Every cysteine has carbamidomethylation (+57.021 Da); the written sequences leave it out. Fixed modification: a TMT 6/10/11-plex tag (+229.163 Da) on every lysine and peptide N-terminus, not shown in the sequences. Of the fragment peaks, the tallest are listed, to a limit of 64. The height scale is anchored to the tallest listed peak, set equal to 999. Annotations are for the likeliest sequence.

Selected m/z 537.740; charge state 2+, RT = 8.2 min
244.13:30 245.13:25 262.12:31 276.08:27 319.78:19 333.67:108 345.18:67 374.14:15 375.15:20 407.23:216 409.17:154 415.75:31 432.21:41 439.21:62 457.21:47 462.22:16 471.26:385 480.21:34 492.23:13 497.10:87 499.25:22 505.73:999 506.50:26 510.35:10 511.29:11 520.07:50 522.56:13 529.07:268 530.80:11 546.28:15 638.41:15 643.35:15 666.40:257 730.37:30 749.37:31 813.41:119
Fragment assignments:
* 262.12 = y(2)
* 409.17 = y(3)
* 730.37 = y(6)
* 345.18 = b(1)
* 432.21 = b(2)
* 666.40 = b(4)
* 333.67 = b(4)(2+)
* 813.41 = b(5)
* 407.23 = b(5)(2+)
* 471.26 = b(6)(2+)
* 244.13 = y(2)-H2O
Suggested sequence: DSPHM(ox)QD
ID confidence: very strong
Not ruled out: none
Modified residues: oxidation on M5
Chemical formula: C40[13C]4H68N11[15N]O17S
Calculated monoisotopic mass: 1073.4651 Da
Share of listed intensity explained: 43%
Protein's organism: Homo sapiens

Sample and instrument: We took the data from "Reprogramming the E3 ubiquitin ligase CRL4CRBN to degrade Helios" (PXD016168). Sample: Homo sapiens. The sample: run type: fraction series; strain: Jurkat; material: cells; health: T-cell acute lymphoblastic leukemia cell line; time: 4 hours; tmt channels: vehicle (DMSO) x3, ALV1 1 µM, ALV2 1 µM; fraction: 14. Protein cleavage by trypsin. Mass spectrometer: Orbitrap Fusion Lumos. Fragmentation method: CID. MS2 resolution: low (0.5 m/z tolerance).